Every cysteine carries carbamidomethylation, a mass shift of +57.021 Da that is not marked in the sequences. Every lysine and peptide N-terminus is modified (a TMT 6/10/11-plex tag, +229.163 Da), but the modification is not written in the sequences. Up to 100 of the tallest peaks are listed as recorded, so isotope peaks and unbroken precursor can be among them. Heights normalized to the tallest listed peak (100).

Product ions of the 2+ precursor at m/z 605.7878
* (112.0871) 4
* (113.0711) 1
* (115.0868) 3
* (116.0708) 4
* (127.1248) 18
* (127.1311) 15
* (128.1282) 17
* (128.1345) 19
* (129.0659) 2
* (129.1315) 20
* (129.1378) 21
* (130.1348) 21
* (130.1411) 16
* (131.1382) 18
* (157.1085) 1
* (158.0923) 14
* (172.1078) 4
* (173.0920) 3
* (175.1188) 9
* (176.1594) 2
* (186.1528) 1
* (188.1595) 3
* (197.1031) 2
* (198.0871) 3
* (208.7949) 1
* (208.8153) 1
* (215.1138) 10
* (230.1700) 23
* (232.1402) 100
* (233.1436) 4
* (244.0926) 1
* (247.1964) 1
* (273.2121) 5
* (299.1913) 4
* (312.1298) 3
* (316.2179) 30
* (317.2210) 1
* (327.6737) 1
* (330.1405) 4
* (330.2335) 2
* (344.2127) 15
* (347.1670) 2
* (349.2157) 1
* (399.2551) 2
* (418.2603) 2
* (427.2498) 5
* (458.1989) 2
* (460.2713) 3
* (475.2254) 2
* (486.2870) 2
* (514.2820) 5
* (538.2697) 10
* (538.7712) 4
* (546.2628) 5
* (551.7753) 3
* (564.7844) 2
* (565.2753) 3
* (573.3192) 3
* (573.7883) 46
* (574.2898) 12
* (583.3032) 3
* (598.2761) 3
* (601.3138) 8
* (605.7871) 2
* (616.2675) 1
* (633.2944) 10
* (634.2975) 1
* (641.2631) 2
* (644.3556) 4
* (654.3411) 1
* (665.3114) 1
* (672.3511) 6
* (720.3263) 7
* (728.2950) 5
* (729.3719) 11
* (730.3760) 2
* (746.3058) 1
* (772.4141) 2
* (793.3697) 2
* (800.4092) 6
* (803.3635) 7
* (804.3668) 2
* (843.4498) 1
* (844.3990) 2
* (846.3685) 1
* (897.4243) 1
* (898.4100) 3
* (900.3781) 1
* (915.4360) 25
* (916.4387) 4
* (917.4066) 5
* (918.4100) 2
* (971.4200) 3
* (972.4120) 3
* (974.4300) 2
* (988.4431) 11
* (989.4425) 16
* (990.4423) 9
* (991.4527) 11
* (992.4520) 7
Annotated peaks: 112.0871 = Imm-R-NH3 | 127.1248 = reporter ion | 127.1311 = reporter ion | 128.1282 = reporter ion | 128.1345 = reporter ion | 129.0659 = int AG | 129.1315 = reporter ion | 129.1378 = reporter ion | 130.1348 = reporter ion | 130.1411 = reporter ion | 131.1382 = reporter ion | 157.1085 = y1-H2O | 158.0923 = y1-NH3 | 175.1188 = y1 | 215.1138 = y2-NH3 | 230.1700 = tag ion | 232.1402 = y2 | 233.1436 = y2+i | 244.0926 = int GAD | 316.2179 = a1 | 317.2210 = a1+i | 330.1405 = y3-NH3 | 344.2127 = b1 | 347.1670 = y3 | 427.2498 = b2-CH4SO | 458.1989 = y5-NH3 | 475.2254 = y5 | 514.2820 = b3-CH4SO | 546.2628 = y6 | 573.7883 = p-CH4SO(2+) | 574.2898 = p-CH4SO(2+)+i | 601.3138 = b4-CH4SO | 605.7871 = p(2+) | 616.2675 = y7-NH3 | 633.2944 = y7 | 634.2975 = y7+i | 665.3114 = b4 | 672.3511 = b5-CH4SO | 720.3263 = y8 | 729.3719 = b6-CH4SO | 730.3760 = b6-CH4SO+i | 793.3697 = b6 | 800.4092 = b7-CH4SO | 803.3635 = y9-CH4SO | 804.3668 = y9-CH4SO+i | 915.4360 = b8-CH4SO | 916.4387 = b8-CH4SO+i
Best hit: NM(ox)SSAGADGR
ID confidence: 99%
Close rivals: none close
Modified residues: oxidation on M2
Elemental formula: C43[13C]4H80N15[15N]O19S
Monoisotopic mass: 1209.5611 Da
Mass error: -0.0 ppm
Explained intensity: 76%
Bonds covered: 9 of 9
Organism: Homo sapiens
Precursor neutral mass: 1209.561 Da
Order taken from the database: none

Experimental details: The sample comes from Homo sapiens. The sample: run type: fraction series; material: cells; fraction: 2. Proteolysis: trypsin. Acquired on Q Exactive HF with HCD.